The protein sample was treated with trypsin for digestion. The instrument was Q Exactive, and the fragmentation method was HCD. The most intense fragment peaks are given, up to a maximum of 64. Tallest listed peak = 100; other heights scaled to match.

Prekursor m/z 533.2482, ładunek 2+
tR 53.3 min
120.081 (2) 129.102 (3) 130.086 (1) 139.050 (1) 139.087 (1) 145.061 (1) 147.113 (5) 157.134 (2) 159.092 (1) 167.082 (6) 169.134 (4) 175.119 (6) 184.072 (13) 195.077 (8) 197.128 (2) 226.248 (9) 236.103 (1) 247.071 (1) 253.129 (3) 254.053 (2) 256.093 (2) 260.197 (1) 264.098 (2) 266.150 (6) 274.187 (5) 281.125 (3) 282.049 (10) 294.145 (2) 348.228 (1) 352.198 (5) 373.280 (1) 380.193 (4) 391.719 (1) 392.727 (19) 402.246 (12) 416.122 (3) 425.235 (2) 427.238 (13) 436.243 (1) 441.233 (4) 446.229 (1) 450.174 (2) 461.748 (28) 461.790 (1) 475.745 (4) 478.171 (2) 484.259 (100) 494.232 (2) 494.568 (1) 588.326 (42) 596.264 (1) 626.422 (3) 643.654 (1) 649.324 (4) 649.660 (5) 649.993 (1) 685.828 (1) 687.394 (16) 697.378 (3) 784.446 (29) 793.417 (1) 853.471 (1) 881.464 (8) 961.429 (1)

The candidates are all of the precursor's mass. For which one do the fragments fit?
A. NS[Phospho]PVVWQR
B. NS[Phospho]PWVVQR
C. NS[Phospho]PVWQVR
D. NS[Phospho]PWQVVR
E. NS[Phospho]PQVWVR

Chosen: C (NS[Phospho]PVWQVR).

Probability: 99%
Matched peaks:
159.092 → immonium W
169.134 → internal PV-CO
175.119 → y1
184.072 → b2-H3PO4
197.128 → internal PV
254.053 → a2
274.187 → y2
281.125 → b3-H3PO4
282.049 → b2
380.193 → b4-H3PO4
392.727 → y6++
402.246 → y3
427.238 → y7-H3PO4++
450.174 → a4
478.171 → b4
484.259 → precursor-H3PO4++
588.326 → y4
687.394 → y5
784.446 → y6
853.471 → y7-H3PO4